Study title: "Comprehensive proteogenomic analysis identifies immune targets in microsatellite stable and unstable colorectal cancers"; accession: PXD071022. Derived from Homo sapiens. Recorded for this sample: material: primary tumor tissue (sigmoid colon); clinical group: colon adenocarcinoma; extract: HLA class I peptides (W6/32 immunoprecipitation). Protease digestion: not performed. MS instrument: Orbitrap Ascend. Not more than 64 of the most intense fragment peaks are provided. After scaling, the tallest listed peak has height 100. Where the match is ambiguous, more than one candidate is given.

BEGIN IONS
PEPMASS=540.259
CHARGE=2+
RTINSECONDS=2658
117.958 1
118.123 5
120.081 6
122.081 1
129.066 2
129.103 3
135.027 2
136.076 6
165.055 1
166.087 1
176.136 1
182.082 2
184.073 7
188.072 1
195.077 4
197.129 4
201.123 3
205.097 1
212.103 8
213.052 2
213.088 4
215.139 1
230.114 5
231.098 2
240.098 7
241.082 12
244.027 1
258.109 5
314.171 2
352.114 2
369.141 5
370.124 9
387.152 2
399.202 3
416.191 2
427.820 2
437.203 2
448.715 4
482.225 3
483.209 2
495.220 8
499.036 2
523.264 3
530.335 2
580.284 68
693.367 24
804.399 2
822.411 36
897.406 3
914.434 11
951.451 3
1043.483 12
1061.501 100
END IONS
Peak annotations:
120.081: Imm-F
166.087: y1
230.114: a2
240.098: b2-H2O
241.082: b2-NH3
258.109: b2
369.141: b3-H2O
370.124: b3-NH3
387.152: b3
448.715: b8-H2O^2
482.225: b4-H2O
483.209: b4-NH3
523.264: y4
580.284: y5
693.367: y6
804.399: y7-H2O
822.411: y7
897.406: b8-NH3
914.434: b8
951.451: y8
Candidate: QEEIGSRNF
Conf.: 99%
Mods: none; Explained intensity: 51%; Backbone bonds with an ion: 6 of 8; Protein's organism: Homo sapiens; Order not shown by the fragments: S6-N8